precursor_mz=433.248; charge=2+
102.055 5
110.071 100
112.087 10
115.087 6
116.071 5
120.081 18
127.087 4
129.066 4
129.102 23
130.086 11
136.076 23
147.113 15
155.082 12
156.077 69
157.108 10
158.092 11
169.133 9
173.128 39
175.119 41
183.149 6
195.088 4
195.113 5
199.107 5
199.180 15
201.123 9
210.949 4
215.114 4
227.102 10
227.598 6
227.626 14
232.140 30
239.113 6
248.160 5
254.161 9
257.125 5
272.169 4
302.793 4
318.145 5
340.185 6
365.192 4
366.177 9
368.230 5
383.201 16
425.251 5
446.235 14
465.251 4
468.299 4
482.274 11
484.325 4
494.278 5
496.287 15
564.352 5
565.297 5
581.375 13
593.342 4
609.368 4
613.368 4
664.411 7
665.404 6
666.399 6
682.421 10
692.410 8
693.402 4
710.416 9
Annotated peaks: {"imm(E)": 102.055, "imm(H)": 110.071, "imm(R-NH3)": 112.087, "y1": 156.077, "y2-H2O": 239.113, "b2": 254.161, "y2": 257.125, "int PEL": 340.185, "b3-H2O": 365.192, "b3-NH3": 366.177, "b3": 383.201, "b4": 496.287, "a5": 581.375, "b5": 609.368, "a6": 682.421, "b6-H2O": 692.410, "b6-NH3": 693.402, "b6": 710.416}
Plausible peptides: {"RPELLTH": "95%"}
PTMs: none; Formula: C38H64N12O11; Calculated monoisotopic mass: 864.4818 Da; Intensity explained: 40%; Backbone bonds with an ion: 5 of 6; Protein: General transcription factor II-I (GTF2I, P78347); Protein positions: 540-546; Observed mass: 864.481 Da; Cleavage: one end was not made by the enzyme

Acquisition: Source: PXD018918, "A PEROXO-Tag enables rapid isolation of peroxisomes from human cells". Sample organism: Homo sapiens. Peptides were produced with trypsin as the protease. Measurements were performed with Q Exactive HF-X as the instrument.